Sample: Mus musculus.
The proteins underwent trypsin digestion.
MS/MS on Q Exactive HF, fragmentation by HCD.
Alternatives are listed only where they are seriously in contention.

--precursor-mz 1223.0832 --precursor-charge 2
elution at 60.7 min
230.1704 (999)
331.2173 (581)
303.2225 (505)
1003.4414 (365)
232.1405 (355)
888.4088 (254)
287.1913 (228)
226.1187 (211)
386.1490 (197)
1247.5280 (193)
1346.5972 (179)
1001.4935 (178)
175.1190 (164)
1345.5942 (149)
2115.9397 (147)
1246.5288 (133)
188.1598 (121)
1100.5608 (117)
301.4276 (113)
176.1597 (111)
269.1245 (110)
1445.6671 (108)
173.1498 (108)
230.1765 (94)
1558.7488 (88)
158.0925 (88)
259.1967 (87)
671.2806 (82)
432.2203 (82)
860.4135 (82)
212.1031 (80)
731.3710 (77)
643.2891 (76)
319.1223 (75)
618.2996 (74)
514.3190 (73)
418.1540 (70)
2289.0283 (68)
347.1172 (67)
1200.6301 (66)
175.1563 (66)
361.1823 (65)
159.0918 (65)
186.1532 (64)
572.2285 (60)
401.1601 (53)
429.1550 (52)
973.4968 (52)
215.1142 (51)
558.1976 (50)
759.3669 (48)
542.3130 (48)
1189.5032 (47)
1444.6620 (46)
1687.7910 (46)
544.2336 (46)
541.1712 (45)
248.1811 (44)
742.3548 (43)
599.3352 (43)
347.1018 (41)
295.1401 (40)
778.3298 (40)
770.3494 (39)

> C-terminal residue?
That is arginine (R).

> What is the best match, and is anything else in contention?
[TMT6plex]-TPNGC[Carbamidomethyl]ELVVGGEPQC[Carbamidomethyl]WAEGR
Chance of being right: 0.99
Not ruled out: none

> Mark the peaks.
intact tag 230.1704
b1 331.2173
a1 303.2225
y8 1003.4414
y2 232.1405
b6 888.4088
int PQ 226.1187
int PQC[Carbamidomethyl] 386.1490
y11 isotope 1247.5280
y12 isotope 1346.5972
b7 1001.4935
y1 175.1190
y12 1345.5942
y11 1246.5288
b8 1100.5608
int PNG 269.1245
y1-NH3 158.0925
int PNGC[Carbamidomethyl]EL 671.2806
y4 432.2203
a6 860.4135
int PN 212.1031
a5 731.3710
int C[Carbamidomethyl]W-CO 319.1223
y5 618.2996
a3 514.3190
int C[Carbamidomethyl]WA 418.1540
int C[Carbamidomethyl]W 347.1172
y3 361.1823
Imm-W 159.0918
int PQC[Carbamidomethyl]W 572.2285
int PNGC[Carbamidomethyl] 429.1550
a7 973.4968
y2-NH3 215.1142
int PNGC[Carbamidomethyl]E 558.1976
b5 759.3669
b3 542.3130
y10 1189.5032
y13 1444.6620
b4 599.3352
int GC[Carbamidomethyl]E 347.1018
y6 778.3298

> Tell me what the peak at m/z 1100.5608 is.
mz=1100.5608; ion=b8; description=the first 8 residues (TPNGCELV), charge 1+

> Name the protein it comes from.
Aspartate beta-hydroxylase domain-containing protein 2 (Asphd2, Q80VP9), residues 273 to 292.

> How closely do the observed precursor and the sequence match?
A theoretical m/z of 1223.0781 puts the error at +4.2 ppm.